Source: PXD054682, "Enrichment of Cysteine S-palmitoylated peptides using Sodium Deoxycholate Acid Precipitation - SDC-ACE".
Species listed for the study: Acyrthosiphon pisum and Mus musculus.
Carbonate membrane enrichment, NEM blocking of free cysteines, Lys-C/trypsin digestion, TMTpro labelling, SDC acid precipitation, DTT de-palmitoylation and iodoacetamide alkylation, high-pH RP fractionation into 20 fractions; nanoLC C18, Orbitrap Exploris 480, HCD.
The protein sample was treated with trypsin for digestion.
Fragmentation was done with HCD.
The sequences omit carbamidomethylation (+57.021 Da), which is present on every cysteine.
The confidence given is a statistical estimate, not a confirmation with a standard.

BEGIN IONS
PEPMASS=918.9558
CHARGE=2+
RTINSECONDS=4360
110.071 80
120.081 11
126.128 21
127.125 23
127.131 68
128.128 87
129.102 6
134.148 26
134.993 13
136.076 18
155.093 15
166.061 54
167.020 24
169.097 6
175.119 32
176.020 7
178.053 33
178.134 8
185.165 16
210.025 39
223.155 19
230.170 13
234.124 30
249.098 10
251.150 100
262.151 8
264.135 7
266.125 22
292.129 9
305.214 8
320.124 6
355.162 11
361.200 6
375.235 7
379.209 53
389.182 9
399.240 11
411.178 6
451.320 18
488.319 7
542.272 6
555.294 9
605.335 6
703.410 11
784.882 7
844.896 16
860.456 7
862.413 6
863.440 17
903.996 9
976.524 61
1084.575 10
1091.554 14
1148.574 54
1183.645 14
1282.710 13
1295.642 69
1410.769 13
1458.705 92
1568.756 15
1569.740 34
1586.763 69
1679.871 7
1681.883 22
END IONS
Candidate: IHQYFGDLCSQLLSR, probability 99%
Modified residues: only the fixed ones | Formula: C81H125N23O24S | Error: -1.0 ppm | Intensity explained: 55% | Bonds covered: 13 of 14 | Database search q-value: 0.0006 | Observed mass: 1835.897 Da
Ion assignments:
- 251.15: b2
- 1458.71: y12
- 110.07: imm H
- 1586.76: y13
- 1295.64: y11
- 976.52: y8
- 1148.57: y10
- 379.21: b3
- 1569.74: y13-NH3
- 175.12: y1
- 266.13: internal HQ
- 223.16: a2
- 136.08: imm Y
- 863.44: y7
- 1568.76: y13-H2O
- 1091.55: y9
- 120.08: imm F
- 703.41: y6
- 292.13: internal QY
- 262.15: y2
- 264.14: internal QY-CO
- 375.24: y3
- 488.32: y4
- 784.88: y13-H2O^2
- 862.41: y14^2
- 361.20: b3-H2O
- 542.27: b4
- 320.12: internal FGD